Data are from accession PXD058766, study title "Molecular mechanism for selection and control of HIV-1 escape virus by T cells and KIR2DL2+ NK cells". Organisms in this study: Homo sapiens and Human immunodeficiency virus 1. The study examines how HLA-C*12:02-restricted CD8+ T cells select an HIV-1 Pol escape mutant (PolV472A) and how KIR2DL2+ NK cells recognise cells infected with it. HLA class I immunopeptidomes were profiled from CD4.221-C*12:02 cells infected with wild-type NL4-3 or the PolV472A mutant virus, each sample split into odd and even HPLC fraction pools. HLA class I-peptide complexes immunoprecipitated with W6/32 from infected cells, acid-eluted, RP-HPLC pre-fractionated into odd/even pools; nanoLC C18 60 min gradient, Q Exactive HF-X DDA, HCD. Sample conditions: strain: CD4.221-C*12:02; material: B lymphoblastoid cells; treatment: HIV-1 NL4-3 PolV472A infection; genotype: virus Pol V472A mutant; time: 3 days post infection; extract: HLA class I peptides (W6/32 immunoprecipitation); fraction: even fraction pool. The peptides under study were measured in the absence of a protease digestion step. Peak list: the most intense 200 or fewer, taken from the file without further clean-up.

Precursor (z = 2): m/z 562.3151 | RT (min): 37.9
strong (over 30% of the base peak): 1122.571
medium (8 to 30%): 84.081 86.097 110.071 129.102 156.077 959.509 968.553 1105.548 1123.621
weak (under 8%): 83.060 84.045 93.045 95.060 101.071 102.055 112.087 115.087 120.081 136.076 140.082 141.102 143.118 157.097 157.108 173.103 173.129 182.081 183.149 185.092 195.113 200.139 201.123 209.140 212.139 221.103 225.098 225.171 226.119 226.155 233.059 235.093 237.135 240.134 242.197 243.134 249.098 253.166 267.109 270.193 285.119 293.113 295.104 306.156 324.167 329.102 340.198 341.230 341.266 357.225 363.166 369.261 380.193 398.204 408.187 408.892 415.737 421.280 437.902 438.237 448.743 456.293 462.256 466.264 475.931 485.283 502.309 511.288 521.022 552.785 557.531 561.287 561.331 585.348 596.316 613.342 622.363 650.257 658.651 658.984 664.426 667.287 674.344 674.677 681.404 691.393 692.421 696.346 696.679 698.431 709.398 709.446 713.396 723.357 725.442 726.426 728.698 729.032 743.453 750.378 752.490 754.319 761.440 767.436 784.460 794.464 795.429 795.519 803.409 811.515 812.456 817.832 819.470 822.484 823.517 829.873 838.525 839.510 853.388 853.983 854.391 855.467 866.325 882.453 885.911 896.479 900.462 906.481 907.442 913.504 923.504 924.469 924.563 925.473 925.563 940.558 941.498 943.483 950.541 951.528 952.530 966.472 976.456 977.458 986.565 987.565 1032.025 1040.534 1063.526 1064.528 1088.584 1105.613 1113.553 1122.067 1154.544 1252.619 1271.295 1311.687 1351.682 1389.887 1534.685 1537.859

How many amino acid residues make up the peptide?
9 amino acid residues.

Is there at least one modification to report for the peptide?
No modification to report.

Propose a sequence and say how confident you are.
{"SIRQQILEH": 0.99}

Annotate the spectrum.
| m/z | ion |
|---|---|
| 1123.621 | precursor |
| 156.077 | y1 |
| 110.071 | Imm-H |
| 968.553 | b8 |
| 86.097 | Imm-L/I |
| 267.109 | y2-H2O |
| 726.426 | b6 |
| 839.510 | b7 |
| 698.431 | a6 |
| 613.342 | b5 |
| 285.119 | y2 |
| 940.558 | a8 |
| 811.515 | a7 |
| 84.045 | Imm-E-H2O |
| 398.204 | y3 |
| 173.129 | a2 |
| 102.055 | Imm-E |
| 357.225 | b3 |
| 112.087 | Imm-R-NH3 |
| 709.398 | b6-NH3 |
| 201.123 | b2 |
| 585.348 | a5 |
| 101.071 | Imm-Q |
| 596.316 | b5-NH3 |
| 485.283 | b4 |
| 511.288 | y4 |
| 906.481 | y7-NH3 |
| 380.193 | y3-H2O |
| 951.528 | b8-NH3 |
| 923.504 | y7 |
| 462.256 | y7^2+ |
| 750.378 | y6-NH3 |
| 822.484 | b7-NH3 |
| 340.198 | b3-NH3 |
| 950.541 | b8-H2O |
| 952.530 | b8-NH3 M+1 |

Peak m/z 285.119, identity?
Peak m/z 285.119 -> y2: the last 2 residues (EH), charge 1+.

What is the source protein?
Ankyrin repeat domain-containing protein 18A (ANKRD18A, Q8IVF6, Homo sapiens), residues 247 to 255.